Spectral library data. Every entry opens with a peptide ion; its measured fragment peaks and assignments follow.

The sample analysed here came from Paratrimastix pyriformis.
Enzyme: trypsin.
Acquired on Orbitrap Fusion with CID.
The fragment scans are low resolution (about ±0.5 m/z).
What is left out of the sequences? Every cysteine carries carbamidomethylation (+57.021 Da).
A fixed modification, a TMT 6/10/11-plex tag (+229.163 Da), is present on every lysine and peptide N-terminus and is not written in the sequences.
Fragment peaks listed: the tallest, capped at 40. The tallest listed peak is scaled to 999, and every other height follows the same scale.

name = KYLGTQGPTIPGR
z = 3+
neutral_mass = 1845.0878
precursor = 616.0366
280.29:45
294.23:50 [b1++]
312.22:84
329.19:200 [y3]
361.82:77
375.73:140 [b2++]
418.40:138
432.34:250 [b3++]
460.83:115 [b4++]
489.40:76
497.32:99
511.27:156 [b5++]
519.89:37
553.30:37
561.34:121
566.22:91
575.41:427 [b6++]
587.35:39 [b1]
595.23:165
601.36:240
603.96:395 [b7++]
610.14:470 [prec-H2O+++]
640.38:177 [y6]
680.88:71
689.11:43
693.93:231 [b9-H2O++]
694.85:41
697.50:368 [y7]
702.95:280 [b9++]
736.56:47
745.38:142
750.55:260 [b2]
759.44:212 [b10++]
808.54:50
825.48:71 [y8]
836.64:79 [b12++]
837.48:49
845.87:999
926.46:38 [y9]
983.76:175 [y10]
Estimated confidence: 0.99

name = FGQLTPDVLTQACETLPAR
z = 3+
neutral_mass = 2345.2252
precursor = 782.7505
343.23:468 [y3]
344.22:76
456.25:167 [y4]
457.33:57 [y4 isotope]
544.83:45
557.28:39 [y5]
571.28:34
600.97:67 [b9++]
651.71:45
675.41:39 [b4]
677.45:26
732.58:33
751.26:300 [b12++]
759.99:32
762.77:52
765.21:58
766.08:31
771.19:63
776.41:86 [b5]
825.01:46
825.65:62
846.34:82 [y7]
847.30:50 [y7 isotope]
917.40:68 [y8]
918.47:39 [y8 isotope]
936.93:66 [b15-H2O++]
937.62:141
945.80:72
946.52:203
988.91:56
993.92:999 [b16-H2O++ or b16-NH3++]
995.53:40
1002.90:251 [b16++]
1087.47:53 [b8]
1088.60:42 [b8 isotope]
1146.70:28
1200.71:57 [b9]
1201.96:50
1430.81:32
1501.83:27
Estimated confidence: 0.99

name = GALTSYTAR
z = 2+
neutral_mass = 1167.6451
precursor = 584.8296
175.15:155 [y1]
230.27:207
287.30:140 [b1]
330.33:250 [a2]
358.29:193 [b2]
447.70:112
448.66:115
453.22:209 [b3-H2O]
462.36:544
471.32:291 [b3]
554.09:234
562.79:999
563.77:214
567.86:108
569.95:221
572.31:275 [b4]
575.93:839 [prec-H2O++]
597.30:107 [y5]
641.37:207 [b5-H2O]
659.32:372 [b5]
698.31:242 [y6]
711.32:335
794.53:106 [a6 or y7-NH3]
798.17:100
804.42:124 [b6-H2O]
811.47:241 [y7]
822.56:384 [b6]
828.54:105
829.52:134
882.50:148 [y8]
905.53:128 [b7-H2O]
923.60:460 [b7]
939.51:292
976.46:145 [b8-H2O]
994.60:368 [b8]
1010.59:202
1011.51:260
1012.51:726
1013.51:577
1014.65:402
Estimated confidence: 0.99

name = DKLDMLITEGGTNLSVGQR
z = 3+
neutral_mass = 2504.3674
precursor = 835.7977
376.23:176
465.86:999 [b4++]
531.31:276 [b5++]
546.26:237 [y5]
587.90:736 [b6++]
630.53:143
644.59:888 [b7++]
673.27:194
675.28:178
685.95:388
694.69:176
695.32:130 [b8++]
736.45:134
738.33:208
739.13:306
740.27:121
750.70:380 [b9-H2O++]
759.81:655 [b9++]
788.20:367 [b10++]
815.77:187 [b3]
816.82:261 [b11++]
818.85:164
823.31:142
824.19:371
827.00:139
883.97:252
897.46:225
931.43:122 [y9]
951.78:125
988.50:380 [y10]
989.44:235 [y10 isotope]
1073.71:179 [b16++]
1117.62:210 [y11]
1118.49:132 [y11 isotope]
1174.64:140 [b6]
1175.27:158
1218.69:248 [y12]
1219.56:248
1331.92:141 [y13]
1576.95:131
Estimated confidence: 0.99

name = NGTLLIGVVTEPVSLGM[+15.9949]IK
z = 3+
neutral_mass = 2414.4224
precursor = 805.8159
376.39:377 [y1]
449.88:238 [b7++]
489.32:302 [y2]
499.35:572
545.29:464
546.01:89
548.94:455 [b9++]
590.41:556 [b10-H2O++]
599.38:181 [b10++]
601.28:88
609.86:96 [y9++]
636.34:138 [y3]
654.94:889 [b11-H2O++]
663.97:150 [b11++]
693.51:865 [y4]
712.37:83 [b12++]
714.43:138
728.41:107 [b5]
742.44:121
761.94:95 [b13++]
788.09:82 [y13++]
793.91:198
841.55:323 [b6]
853.17:184 [b15-H2O++]
890.55:109 [b16++]
893.54:313 [y6]
894.56:72 [y6 isotope]
898.73:260 [b7]
964.11:109 [b17++]
985.69:90
997.74:418 [b8]
1020.90:199 [b18++]
1089.73:999 [y8]
1090.85:242 [y8 isotope]
1096.78:197 [b9]
1097.78:84 [b9 isotope]
1197.84:73 [b10]
1218.84:105 [y9]
1326.92:696 [b11]
1328.10:95 [b11 isotope]
Estimated confidence: 0.99

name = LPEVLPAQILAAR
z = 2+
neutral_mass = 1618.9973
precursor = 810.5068
230.23:54
297.22:16
315.34:110 [a1]
326.13:15
343.28:272 [b1]
344.14:17
376.33:15
447.43:21
569.29:81 [b3]
595.76:32
639.34:16
640.58:16
668.34:57 [b4]
753.53:21 [a5]
778.48:120
779.36:15
781.50:162 [b5]
788.45:13
792.67:24
799.16:16
801.50:30 [prec-H2O++]
839.43:211 [y8]
920.16:44
944.09:16
949.38:13
952.74:85 [y9]
1051.81:100 [y10]
1180.70:14
1190.90:17
1277.84:999 [y12]
1278.80:192 [y12 isotope]
1280.08:16
1303.88:15 [b10]
1374.98:14
1391.01:34
1445.91:13 [b12]
1461.98:28
1463.03:43
1464.05:17
1465.01:24
Estimated confidence: 0.99